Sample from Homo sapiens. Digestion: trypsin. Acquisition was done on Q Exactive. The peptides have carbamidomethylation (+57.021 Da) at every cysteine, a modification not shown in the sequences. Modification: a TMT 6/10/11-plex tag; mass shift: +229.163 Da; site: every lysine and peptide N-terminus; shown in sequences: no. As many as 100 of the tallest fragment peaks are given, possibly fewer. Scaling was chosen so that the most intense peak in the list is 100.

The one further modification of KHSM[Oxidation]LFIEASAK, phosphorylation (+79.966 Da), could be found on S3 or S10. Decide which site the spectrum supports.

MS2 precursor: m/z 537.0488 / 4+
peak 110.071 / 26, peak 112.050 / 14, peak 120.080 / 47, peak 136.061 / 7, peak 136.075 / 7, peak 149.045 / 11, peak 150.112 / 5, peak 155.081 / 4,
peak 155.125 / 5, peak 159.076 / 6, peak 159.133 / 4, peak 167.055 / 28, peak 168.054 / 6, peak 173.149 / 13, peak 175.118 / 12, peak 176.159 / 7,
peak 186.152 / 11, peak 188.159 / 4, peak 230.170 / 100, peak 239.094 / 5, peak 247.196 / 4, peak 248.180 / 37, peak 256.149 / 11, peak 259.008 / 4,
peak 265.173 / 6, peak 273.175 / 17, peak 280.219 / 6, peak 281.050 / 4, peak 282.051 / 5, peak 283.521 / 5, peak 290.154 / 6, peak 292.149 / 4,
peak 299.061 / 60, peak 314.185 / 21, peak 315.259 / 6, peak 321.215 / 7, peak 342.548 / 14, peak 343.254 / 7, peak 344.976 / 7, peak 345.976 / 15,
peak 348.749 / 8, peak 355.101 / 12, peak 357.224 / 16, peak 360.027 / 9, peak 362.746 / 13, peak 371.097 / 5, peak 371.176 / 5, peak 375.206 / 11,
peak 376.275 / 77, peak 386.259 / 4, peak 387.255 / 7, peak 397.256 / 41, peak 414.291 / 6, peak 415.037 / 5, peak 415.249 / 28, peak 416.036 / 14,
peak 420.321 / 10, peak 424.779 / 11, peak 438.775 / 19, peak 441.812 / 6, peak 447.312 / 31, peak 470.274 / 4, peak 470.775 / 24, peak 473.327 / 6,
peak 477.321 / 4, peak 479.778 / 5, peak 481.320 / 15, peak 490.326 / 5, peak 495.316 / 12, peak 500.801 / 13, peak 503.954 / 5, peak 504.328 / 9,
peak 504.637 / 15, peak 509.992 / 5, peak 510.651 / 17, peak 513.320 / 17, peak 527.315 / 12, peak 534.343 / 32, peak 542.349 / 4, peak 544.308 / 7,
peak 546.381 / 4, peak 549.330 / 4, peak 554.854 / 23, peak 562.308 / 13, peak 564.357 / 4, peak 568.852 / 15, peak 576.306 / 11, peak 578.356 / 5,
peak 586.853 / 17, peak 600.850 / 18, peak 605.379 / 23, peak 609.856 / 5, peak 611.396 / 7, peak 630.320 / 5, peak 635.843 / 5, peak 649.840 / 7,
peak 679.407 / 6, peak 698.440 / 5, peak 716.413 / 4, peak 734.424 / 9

The evidence from y3 at 534.343, b5++ at 576.306 and y4 at 605.379 fits S3 and not S10. KHS[Phospho]M[Oxidation]LFIEASAK, with S3 as the site.

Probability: 99%
Fragment annotation:
immonium H: 110.071
immonium F: 120.080
cleaved tag: 230.170
b2++: 362.746
y1: 376.275
b3-H3PO4++: 397.256
y6-H2O++: 415.249
y2: 447.312
b4-H3PO4++: 470.775
b5-H3PO4++: 527.315
y3: 534.343
b5++: 576.306
b6-H3PO4++: 600.850
y4: 605.379
b6++: 649.840
y5-H2O: 716.413
y5: 734.424